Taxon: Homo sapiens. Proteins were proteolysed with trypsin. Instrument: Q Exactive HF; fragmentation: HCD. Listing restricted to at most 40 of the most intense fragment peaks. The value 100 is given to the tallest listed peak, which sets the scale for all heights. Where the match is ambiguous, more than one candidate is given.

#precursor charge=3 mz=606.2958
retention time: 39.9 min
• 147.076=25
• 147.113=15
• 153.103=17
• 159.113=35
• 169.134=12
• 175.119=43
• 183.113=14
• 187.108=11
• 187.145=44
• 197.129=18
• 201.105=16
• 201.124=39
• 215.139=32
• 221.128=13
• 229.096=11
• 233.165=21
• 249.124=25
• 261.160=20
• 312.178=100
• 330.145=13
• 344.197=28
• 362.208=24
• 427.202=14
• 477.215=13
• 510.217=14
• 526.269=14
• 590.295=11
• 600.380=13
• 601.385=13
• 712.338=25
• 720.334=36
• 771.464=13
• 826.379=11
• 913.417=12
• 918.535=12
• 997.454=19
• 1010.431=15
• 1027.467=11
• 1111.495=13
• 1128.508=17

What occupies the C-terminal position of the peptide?
R (arginine).

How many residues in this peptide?
Length: 16 residues.

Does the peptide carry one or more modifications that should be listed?
No modifications to list.

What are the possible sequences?
VPMTFITNSNGEVDHR
Estimated confidence: 0.99

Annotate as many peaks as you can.
169.134 a2 | 175.119 y1 | 197.129 b2 | 312.178 y2 | 344.197 internal TFI-H2O | 362.208 internal TFI | 427.202 y3 | 477.215 internal PMTF | 526.269 y4 | 712.338 y6 | 826.379 y7 | 913.417 y8 | 1010.431 y9-NH3 | 1027.467 y9 | 1111.495 y10-NH3 | 1128.508 y10

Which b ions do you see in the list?
b2.